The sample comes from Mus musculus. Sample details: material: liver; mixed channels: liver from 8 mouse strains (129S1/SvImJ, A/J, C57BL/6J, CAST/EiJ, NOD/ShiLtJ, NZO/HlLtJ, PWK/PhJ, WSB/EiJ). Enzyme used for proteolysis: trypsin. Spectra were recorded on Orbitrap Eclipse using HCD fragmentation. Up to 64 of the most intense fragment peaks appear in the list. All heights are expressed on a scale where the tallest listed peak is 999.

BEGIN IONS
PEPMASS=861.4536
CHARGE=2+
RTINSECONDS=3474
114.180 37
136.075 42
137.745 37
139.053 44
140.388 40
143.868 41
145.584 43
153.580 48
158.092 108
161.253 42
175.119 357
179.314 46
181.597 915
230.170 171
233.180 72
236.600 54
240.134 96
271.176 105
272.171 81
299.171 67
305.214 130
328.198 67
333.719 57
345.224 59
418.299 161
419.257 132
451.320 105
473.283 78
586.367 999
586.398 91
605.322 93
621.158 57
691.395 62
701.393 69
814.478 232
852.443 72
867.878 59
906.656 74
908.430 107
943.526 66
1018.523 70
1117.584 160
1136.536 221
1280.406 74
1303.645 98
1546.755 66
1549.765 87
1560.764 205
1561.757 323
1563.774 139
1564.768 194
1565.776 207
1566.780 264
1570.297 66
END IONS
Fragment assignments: 158.092 y1-NH3, 175.119 y1, 271.176 y2-NH3, 299.171 internal LQG, 305.214 intact tag, 328.198 y3-NH3, 345.224 y3, 419.257 b1, 473.283 y4, 586.367 y5, 605.322 b3, 701.393 y6, 814.478 y7, 852.443 precursor-H2O(2+), 908.430 b6, 943.526 y8, 1117.584 y10, 1136.536 b8, 1303.645 y12
Ranked matches:
1. (+304.21)-NGESSELDLQGIR | 99%
Chemical formula: C65[13C]7H121N19[15N]2O27 | Mass error: +0.6 ppm | Cleavages seen: 9 of 12 | Protein match: Protein canopy homolog 2 (Cnpy2, Q9QXT0) | Protein positions: 112-124 | Measured neutral mass: 1720.893 Da